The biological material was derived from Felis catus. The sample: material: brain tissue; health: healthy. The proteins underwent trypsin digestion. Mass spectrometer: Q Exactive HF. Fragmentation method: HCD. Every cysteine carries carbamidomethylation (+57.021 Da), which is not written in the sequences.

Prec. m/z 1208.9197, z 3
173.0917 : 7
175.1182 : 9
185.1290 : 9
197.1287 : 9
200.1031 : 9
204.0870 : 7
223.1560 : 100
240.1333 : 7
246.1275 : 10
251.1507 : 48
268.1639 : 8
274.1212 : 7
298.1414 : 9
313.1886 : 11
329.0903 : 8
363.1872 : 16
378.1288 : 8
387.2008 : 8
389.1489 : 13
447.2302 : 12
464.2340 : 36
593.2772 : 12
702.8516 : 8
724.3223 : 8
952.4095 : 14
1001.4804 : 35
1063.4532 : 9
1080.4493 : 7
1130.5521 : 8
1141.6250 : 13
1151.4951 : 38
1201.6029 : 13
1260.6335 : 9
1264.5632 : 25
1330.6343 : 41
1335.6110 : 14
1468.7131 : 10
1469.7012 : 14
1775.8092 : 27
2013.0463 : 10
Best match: ITAVDRTEDSLEGCLDCLLQALAQNNMETSEK
Assignment confidence: strong, 90%
Other candidates: none found
Mods: only the fixed ones
Theoretical neutral mass: 3623.6753 Da
Explained intensity: 58%
Bonds covered: 13 of 31
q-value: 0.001
Source protein: Rap1 GTPase-GDP dissociation stimulator 1 (RAP1GDS1, A0ABI7Y9G1)
Protein's organism: Felis catus
Neutral mass: 3623.737 Da
Marked peaks:
y3	363.19
y4	464.23
y5	593.28
y6	724.32
y8	952.41
y9	1080.45
y10	1151.50
y11	1264.56
y12	1335.61
b9	1001.48
b11	1201.60
b12	1330.63
b16	1775.81
y3-H2O++	173.09
y9-NH3	1063.45
b2-H2O	197.13
b3-H2O	268.16
int AL	185.13
int QA	200.10
int CL-CO	246.13
int CL	274.12
int LQA	313.19
int RTE	387.20
int CLD	389.15